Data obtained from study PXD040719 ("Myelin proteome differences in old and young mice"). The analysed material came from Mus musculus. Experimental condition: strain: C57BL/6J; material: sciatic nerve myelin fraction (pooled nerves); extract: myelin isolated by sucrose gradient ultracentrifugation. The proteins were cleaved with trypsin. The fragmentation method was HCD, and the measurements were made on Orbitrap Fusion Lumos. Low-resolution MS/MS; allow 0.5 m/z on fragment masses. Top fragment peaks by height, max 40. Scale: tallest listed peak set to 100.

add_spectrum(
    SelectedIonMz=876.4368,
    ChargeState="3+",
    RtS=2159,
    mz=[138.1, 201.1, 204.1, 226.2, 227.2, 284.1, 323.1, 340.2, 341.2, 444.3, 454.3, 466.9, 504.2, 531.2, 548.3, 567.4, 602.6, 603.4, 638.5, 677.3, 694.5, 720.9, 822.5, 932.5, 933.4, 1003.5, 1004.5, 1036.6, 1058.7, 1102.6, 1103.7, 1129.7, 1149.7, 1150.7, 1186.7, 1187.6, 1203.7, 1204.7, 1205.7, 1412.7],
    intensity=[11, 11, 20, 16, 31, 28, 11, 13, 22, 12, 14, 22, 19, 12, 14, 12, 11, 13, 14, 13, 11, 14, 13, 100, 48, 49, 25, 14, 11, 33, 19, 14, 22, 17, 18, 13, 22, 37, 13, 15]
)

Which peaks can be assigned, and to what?
| m/z | ion |
|---|---|
| 548.3 | y6 |
| 677.3 | y7 |
| 932.5 | y10 |
| 466.9 | y10^2 |
| 1003.5 | y11 |
| 1102.6 | y12 |
| 226.2 | b2 |
| 454.3 | b4 |
| 567.4 | b5 |
| 638.5 | b6 |
| 1058.7 | b10 |
| 1129.7 | b11 |
| 1186.7 | b12 |
| 1412.7 | b14 |
| 531.2 | y6-NH3 |
| 933.4 | y10 M+1 |
| 1004.5 | y11 M+1 |
| 1103.7 | y12 M+1 |
| 1187.6 | b12 M+1 |

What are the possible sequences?
PQVELASFGEAGPEIVAPSAEGTAGSR
Confidence: 99%

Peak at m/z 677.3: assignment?
The peak at m/z 677.3 comes from y7, that is, the last 7 residues (EGTAGSR), charge 1+.